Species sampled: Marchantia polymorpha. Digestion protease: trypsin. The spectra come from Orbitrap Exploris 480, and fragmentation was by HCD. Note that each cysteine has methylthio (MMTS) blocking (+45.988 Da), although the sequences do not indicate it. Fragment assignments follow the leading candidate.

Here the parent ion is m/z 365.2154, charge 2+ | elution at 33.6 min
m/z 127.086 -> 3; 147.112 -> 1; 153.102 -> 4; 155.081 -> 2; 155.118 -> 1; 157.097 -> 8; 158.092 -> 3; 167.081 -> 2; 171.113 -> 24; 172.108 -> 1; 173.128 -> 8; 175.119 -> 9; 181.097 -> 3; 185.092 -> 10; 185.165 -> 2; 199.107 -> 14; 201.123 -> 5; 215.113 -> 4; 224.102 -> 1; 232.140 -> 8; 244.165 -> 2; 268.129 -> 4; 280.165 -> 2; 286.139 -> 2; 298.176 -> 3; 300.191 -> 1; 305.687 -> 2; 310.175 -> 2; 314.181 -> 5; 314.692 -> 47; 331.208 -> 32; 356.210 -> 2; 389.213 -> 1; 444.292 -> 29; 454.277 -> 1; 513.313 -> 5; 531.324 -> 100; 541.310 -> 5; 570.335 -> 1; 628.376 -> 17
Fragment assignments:
- 531.324: y5+
- 314.692: y6++
- 331.208: y3+
- 444.292: y4+
- 171.113: a2+
- 628.376: y6+
- 199.107: b2+
- 185.092: internal-PS
- 175.119: y1+
- 232.140: y2+
- 173.128: internal-SI-CO
- 157.097: internal-VG
- 201.123: internal-SI
- 314.181: y3-NH3+
- 513.313: y5-H2O+
- 215.113: y2-NH3+
- 268.129: b3-H2O+
- 158.092: y1-NH3+
- 181.097: b2-H2O+
- 298.176: internal-PSI
- 280.165: internal-PSI-H2O
- 167.081: internal-PS-H2O
- 286.139: b3+
- 305.687: y6-H2O++
- 356.210: precursor-H2O++
- 300.191: internal-SIV
Candidates, best first:
- TPSIVGR - 99%
Modifications: none
Molecular formula: C31H56N10O10
Precursor error: -2.5 ppm
Backbone bonds with an ion: 6 of 6
Observed mass: 728.416 Da